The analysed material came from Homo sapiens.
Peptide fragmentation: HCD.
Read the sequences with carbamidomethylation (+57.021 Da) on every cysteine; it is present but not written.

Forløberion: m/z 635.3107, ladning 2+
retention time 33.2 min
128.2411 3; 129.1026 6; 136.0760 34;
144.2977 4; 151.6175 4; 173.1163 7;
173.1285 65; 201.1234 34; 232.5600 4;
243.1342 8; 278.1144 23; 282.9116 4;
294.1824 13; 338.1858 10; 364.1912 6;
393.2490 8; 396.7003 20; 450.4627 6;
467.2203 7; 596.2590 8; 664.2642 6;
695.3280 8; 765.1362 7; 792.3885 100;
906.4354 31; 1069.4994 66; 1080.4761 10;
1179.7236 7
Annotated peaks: y2 338.1858 | y3 467.2203 | y4 596.2590 | y5 695.3280 | y6 792.3885 | y6++ 396.7003 | y7 906.4354 | y8 1069.4994 | b2 201.1234 | b3 364.1912 | a2 173.1285 | int(YN) 278.1144 | imm(Y) 136.0760
Candidates:
#1 TVYNPVEEYR	99%
Modifications: none
Elemental formula: C57H84N14O19
Error: +2.5 ppm
Bond coverage: 7 of 9
Protein: Myotubularin (MTM1, Q13496)
Residues: 165-174
Protein's organism: Homo sapiens
Measured neutral mass: 1268.607 Da